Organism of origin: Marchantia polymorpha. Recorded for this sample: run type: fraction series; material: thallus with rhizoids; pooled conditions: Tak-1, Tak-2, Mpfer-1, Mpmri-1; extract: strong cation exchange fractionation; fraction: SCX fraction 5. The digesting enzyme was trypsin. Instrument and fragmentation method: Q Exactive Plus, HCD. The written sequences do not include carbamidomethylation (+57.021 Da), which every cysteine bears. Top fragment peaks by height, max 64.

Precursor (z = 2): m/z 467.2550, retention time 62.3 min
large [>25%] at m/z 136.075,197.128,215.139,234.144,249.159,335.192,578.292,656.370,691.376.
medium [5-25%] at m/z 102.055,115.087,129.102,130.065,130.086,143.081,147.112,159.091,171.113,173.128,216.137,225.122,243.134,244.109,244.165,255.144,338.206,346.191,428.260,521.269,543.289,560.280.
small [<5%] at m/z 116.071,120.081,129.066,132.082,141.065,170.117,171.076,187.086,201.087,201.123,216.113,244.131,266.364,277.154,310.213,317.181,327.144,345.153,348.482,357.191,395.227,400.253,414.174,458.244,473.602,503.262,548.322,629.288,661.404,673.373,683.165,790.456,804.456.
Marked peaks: 147.112 = y_1 +K | 234.144 = y_2 +S | 335.192 = y_3 +T | 521.269 = y_4 +W | 578.292 = y_5 +G | 691.376 = y_6 +L | 346.191 = y_6++ | 804.456 = y_7 +L | 243.134 = b_2 +EL | 129.102 = y_1-H2O | 130.086 = y_1-NH3 | 216.137 = y_2-H2O | 317.181 = y_3-H2O | 503.262 = y_4-H2O | 560.280 = y_5-H2O | 225.122 = b_2-H2O | 338.206 = b_3-H2O | 395.227 = b_4-H2O | 102.055 = a_1 | 215.139 = a_2 | 171.113 = int. LG | 216.113 = int. GW-CO | 244.109 = int. GW | 327.144 = int. GWT-H2O | 345.153 = int. GWT | 357.191 = int. LGW | 159.091 = imm. W
ID: ELLGWTSK
Est. probability: 0.99
Mods: none
Calculated mass: 932.4967 Da
Intensity explained: 63%
Cleavages seen: 7 of 7
Residues the ladder does not order: none